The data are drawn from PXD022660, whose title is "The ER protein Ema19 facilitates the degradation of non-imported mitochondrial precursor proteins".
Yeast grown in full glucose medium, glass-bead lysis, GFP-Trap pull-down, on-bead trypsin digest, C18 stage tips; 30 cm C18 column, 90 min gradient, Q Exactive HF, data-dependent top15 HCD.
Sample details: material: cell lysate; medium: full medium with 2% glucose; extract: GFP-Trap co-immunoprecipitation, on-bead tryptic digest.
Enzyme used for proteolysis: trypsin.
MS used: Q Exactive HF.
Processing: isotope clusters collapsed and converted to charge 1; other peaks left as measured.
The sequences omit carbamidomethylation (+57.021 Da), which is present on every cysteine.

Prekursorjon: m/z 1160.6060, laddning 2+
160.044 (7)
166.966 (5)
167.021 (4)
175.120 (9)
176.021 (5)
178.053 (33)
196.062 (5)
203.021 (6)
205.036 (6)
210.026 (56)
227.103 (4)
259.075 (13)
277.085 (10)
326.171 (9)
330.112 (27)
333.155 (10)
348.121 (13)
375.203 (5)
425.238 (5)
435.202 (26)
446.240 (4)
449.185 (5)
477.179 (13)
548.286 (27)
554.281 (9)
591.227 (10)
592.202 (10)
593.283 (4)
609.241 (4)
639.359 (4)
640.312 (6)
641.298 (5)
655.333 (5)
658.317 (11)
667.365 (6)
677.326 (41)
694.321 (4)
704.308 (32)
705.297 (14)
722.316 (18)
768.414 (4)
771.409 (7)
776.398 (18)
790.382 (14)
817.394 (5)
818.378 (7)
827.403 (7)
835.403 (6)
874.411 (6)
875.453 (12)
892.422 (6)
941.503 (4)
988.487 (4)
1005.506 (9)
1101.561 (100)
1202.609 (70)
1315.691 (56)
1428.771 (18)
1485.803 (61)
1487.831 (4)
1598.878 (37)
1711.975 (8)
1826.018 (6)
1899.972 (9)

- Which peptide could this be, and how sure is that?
  EM(+15.99)AFNLLGLLTPEVVELCQK - 0.90

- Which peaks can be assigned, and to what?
  y3 (435.202) | y4 (548.286) | y5 (677.326) | y6 (776.398) | y9 (1101.561) | y10 (1202.609) | y11 (1315.691) | y12 (1428.771) | y13 (1485.803) | y14 (1598.878) | y15 (1711.975) | y16 (1826.018) | b2 (277.085) | b3 (348.121) | b5 (609.241) | b6 (722.316) | b7 (835.403) | b8 (892.422) | b9 (1005.506) | b2-H2O (259.075) | b3-H2O (330.112) | b4-H2O (477.179) | b5-H2O (591.227) | b5-NH3 (592.202) | b6-CH4SO (658.317) | b6-H2O (704.308) | b6-NH3 (705.297) | b7-H2O (817.394) | b7-NH3 (818.378) | b8-H2O (874.411) | b9-CH4SO (941.503) | b9-NH3 (988.487) | a6 (694.321) | int. PE (227.103) | int. PEV (326.171) | int. AFN (333.155) | int. FNL (375.203) | int. PEVV (425.238) | int. AFNL (446.240) | int. PEVVE (554.281) | int. PEVVEL (667.365)

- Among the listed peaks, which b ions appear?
  b2, b3, b5, b6, b7, b8 and b9.

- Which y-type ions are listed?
  y3, y4, y5, y6, y9, y10, y11, y12, y13, y14, y15 and y16.

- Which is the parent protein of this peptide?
  Fatty acid synthase subunit alpha (FAS2, P19097, Saccharomyces cerevisiae), residues 900 to 919.